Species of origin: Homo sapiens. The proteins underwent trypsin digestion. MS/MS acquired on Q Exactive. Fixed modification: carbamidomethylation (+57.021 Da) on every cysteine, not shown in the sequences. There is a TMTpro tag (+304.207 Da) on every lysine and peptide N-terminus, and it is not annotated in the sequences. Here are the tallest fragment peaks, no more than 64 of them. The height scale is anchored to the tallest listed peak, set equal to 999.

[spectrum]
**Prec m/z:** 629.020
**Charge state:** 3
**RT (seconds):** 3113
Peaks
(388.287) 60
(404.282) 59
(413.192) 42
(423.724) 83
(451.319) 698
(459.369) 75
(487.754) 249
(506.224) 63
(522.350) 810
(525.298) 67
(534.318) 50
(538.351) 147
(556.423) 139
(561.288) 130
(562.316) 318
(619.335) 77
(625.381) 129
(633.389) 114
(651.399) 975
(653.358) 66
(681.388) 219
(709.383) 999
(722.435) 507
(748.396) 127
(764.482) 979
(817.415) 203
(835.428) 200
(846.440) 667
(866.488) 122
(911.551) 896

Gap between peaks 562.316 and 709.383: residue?
The gap comes to 147.067. The residue that fits is phenylalanine (F), residue mass 147.068.

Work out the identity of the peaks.
413.19 QFH internal, 423.72 b4^2, 451.32 y1, 487.75 b5^2, 534.32 a2, 561.29 b6^2, 562.32 b2, 633.39 y3-H2O, 651.40 y3, 681.39 a3, 709.38 b3, 764.48 y4, 846.44 b4, 911.55 y5

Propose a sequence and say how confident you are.
EQFHQFLEAK, 99%